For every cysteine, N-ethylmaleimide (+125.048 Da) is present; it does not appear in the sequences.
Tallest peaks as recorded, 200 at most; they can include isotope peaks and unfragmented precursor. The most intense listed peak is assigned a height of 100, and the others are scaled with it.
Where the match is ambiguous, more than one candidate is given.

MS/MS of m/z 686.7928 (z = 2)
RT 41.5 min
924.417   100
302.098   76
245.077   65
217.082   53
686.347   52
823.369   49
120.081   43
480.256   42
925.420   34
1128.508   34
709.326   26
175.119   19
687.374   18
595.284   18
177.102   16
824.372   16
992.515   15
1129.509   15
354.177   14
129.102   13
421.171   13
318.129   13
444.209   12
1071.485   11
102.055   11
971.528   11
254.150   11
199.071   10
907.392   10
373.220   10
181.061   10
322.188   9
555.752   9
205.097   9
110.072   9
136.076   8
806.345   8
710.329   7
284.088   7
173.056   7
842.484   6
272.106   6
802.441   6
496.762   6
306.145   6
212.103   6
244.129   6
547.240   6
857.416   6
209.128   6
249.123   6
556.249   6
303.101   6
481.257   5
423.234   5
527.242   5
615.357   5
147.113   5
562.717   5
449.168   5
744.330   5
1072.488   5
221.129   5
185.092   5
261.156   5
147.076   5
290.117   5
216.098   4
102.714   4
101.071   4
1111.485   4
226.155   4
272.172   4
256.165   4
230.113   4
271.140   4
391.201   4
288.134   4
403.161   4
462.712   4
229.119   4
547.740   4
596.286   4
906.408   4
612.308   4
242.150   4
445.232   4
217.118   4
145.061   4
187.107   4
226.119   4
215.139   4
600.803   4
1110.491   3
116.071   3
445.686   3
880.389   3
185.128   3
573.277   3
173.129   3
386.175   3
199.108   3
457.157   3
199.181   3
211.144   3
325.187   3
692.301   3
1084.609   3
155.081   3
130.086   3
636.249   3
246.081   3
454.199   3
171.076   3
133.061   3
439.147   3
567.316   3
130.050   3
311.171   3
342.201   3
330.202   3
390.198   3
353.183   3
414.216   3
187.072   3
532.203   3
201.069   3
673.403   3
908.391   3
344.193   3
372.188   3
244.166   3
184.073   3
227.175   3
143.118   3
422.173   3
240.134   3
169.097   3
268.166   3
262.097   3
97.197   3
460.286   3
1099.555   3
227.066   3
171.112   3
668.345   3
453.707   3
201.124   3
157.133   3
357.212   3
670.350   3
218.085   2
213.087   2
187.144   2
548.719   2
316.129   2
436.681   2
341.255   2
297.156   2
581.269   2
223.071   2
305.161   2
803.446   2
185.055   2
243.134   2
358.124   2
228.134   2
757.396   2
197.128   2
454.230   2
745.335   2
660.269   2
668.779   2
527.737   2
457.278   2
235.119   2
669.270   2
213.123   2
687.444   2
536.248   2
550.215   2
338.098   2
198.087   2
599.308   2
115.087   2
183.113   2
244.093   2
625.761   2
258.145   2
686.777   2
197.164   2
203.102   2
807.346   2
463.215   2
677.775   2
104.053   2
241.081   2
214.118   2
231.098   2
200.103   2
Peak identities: imm(E) 102.055, imm(F) 120.081, int DG-CO 145.061, int DG 173.056, y1 175.119, int GF-CO 177.102, int EG 187.072, int TN-H2O 198.087, int GF 205.097, int TN 216.098, a2 217.082, a2 M+1 218.085, int FT-CO 221.129, b2-H2O 227.066, b2 245.077, b2 M+1 246.081, int FT 249.123, b3-H2O 284.088, int GFT-H2O 288.134, b3 302.098, b3 M+1 303.101, y2-NH3 305.161, int GFT 306.145, y2 322.188, a4 421.171, a4 M+1 422.173, y3 423.234, b4 449.168, y8-H2O++ 453.707, y8-NH3++ 454.199, y8++ 462.712, y8++ M+1 463.215, y4 480.256, y4 M+1 481.257, y9-H2O++ 527.242, y9-NH3++ 527.737, b5-H2O 532.203, y9++ 536.248, b5 550.215, y10-H2O++ 555.752, y10-H2O++ M+1 556.249, y5 595.284, y5 M+1 596.286, y6-NH3 692.301, y6 709.326, y6 M+1 710.329, y7-NH3 806.345, y7-NH3 M+1 807.346, y7 823.369, y7 M+1 824.372, y8-H2O 906.408, y8-NH3 907.392, y8-NH3 M+1 908.391, y8 924.417, y8 M+1 925.420, y9 1071.485, y9 M+1 1072.488, y10-H2O 1110.491, y10-NH3 1111.485, y10 1128.508, y10 M+1 1129.509
Sequences that fit:
1. DEGFTNNDGTFR - confident, 99%
Elemental formula: C57H81N17O23
Theoretical neutral mass: 1371.5691 Da
Explained intensity: 58%
Cleavages seen: 10 of 11
Source protein: Transthyretin-like family protein (ttr-51, O62289)
Protein positions: 57-68
Species: Caenorhabditis elegans
Observed mass: 1371.571 Da
Specificity: one end was not made by the enzyme

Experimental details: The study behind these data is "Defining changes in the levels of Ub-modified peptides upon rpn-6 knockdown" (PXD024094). The sample comes from Caenorhabditis elegans. Proteolysis was carried out with trypsin. These are HCD spectra acquired on Q Exactive HF.